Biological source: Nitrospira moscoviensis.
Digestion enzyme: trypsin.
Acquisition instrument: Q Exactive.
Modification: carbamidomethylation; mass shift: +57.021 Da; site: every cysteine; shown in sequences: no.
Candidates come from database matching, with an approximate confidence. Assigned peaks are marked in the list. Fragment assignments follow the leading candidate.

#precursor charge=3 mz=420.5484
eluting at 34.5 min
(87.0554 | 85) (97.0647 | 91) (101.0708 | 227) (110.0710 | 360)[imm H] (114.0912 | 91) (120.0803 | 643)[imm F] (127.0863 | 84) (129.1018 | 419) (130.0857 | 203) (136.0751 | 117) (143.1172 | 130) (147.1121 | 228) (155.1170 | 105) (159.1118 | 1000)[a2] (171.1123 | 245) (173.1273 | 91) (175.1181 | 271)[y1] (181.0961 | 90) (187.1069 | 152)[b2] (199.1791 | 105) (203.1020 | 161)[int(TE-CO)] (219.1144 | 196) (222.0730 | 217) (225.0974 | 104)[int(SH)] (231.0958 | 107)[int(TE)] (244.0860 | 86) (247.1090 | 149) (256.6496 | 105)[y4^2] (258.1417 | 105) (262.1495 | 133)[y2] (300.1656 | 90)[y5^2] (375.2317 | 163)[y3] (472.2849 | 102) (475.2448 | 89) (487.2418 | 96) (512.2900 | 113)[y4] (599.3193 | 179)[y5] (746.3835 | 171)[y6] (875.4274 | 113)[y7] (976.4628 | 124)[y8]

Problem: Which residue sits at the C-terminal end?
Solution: That is arginine (R).

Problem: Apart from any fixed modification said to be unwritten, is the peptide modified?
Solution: None to report.

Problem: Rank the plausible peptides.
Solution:
1. SVPTEFSHISR (99%)

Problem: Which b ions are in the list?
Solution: b2.

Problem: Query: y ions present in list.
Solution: y1, y2, y3, y4, y5, y6, y7 and y8.

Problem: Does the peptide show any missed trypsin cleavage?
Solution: There are none.